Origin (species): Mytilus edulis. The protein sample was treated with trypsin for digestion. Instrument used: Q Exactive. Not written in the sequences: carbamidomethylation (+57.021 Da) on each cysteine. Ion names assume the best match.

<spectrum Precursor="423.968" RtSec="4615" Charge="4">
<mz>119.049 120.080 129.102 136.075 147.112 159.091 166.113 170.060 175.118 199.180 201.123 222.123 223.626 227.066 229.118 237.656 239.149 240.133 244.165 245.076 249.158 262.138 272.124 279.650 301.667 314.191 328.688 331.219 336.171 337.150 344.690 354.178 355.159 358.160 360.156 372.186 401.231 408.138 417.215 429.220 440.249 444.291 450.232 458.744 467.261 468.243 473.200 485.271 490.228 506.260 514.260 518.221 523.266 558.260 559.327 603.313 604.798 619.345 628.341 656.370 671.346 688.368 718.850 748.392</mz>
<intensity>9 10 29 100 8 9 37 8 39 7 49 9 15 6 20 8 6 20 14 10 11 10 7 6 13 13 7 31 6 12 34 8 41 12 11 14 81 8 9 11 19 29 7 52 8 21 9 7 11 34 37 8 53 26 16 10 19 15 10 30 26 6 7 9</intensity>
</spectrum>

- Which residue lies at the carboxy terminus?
  That is arginine (R).

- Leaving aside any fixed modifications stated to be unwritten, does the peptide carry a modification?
  Nope.

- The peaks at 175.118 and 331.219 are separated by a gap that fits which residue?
  Observed difference: 156.101. Matching residue: arginine (R). Residue mass: 156.101.

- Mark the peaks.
  175.12: y1, 331.22: y2, 166.11: y2^2, 223.63: y3^2, 688.37: y5, 344.69: y5^2, 401.23: y6^2, 458.74: y7^2, 523.27: y8^2, 604.80: y9^2, 718.85: y11^2, 372.19: b3, 485.27: b4, 314.19: y2-NH3, 429.22: y3-NH3, 558.26: y4-NH3, 671.35: y5-NH3, 450.23: y7-NH3^2, 514.26: y8-H2O^2, 239.15: b2-H2O, 240.13: b2-NH3, 120.08: b2-H2O^2, 354.18: b3-H2O, 355.16: b3-NH3, 467.26: b4-H2O, 468.24: b4-NH3, 201.12: internal DI-CO, 227.07: internal ED-H2O, 229.12: internal DI, 245.08: internal ED, 358.16: internal EDI, 408.14: internal YED, 136.08: immonium Y

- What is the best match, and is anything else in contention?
  QKDIYEDILEDRR [99%]